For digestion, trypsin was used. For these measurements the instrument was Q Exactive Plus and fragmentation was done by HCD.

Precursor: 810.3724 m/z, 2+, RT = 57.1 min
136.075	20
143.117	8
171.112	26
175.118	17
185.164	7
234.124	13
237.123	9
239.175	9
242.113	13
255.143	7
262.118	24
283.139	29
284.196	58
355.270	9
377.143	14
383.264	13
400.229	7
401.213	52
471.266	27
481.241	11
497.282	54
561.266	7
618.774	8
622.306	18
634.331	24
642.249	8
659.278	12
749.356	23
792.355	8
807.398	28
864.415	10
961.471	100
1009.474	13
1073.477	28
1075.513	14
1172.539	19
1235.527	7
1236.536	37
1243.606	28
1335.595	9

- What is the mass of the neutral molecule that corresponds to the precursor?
  With 1.00728 as the proton mass, (m/z − 1.00728) × 2 = 1618.730 Da.

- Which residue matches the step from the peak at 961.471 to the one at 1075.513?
  The two peaks differ by 114.042; this matches asparagine (N), residue mass 114.043.

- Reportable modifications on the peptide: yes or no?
  No, none to report.

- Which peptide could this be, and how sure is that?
  NFDPANPGPPPDPER 99%

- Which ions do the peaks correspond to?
  961.47: y9+
401.21: y3+
283.14: internal-PAN
1243.61: y12+
807.40: y7+
262.12: b2+
622.31: y12++
175.12: y1+
1075.51: y10+
377.14: b3+
234.12: a2+
659.28: b6+
481.24: y9++
864.42: y8+
642.25: b6-NH3+
561.27: internal-PGPPPD
Further peaks fit a co-eluting peptide: VALVYGQM(ox)NEPPGAR/2 at m/z 809.40, with b2+ 171.11, b3+ 284.20, b4+ 383.26, y4+ 400.23, y5+ 497.28